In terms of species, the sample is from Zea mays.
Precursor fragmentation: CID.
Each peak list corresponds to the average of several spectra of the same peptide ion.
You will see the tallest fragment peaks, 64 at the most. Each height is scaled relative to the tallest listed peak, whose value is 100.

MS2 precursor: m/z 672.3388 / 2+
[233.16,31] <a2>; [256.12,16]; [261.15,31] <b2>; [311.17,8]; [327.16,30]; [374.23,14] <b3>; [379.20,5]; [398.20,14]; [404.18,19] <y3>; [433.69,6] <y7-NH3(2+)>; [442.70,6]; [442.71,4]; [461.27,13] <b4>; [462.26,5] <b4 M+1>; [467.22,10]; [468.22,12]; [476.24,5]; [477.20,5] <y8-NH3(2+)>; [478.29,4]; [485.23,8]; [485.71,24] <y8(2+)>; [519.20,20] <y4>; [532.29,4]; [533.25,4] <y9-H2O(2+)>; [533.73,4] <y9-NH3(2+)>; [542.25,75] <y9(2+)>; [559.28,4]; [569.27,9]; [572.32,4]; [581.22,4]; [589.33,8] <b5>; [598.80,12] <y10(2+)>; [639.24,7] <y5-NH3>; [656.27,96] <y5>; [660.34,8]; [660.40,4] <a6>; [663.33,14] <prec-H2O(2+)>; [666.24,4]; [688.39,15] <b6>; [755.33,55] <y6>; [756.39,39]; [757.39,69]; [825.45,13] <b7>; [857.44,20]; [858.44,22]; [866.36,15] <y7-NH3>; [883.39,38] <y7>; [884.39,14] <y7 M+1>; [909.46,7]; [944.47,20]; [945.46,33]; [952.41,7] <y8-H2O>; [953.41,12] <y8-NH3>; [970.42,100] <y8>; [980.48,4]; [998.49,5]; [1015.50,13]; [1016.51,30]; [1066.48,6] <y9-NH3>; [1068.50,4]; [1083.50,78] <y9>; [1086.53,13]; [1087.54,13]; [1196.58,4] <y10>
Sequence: FIISQVHDNDR (99%)
Bond coverage: 8 of 10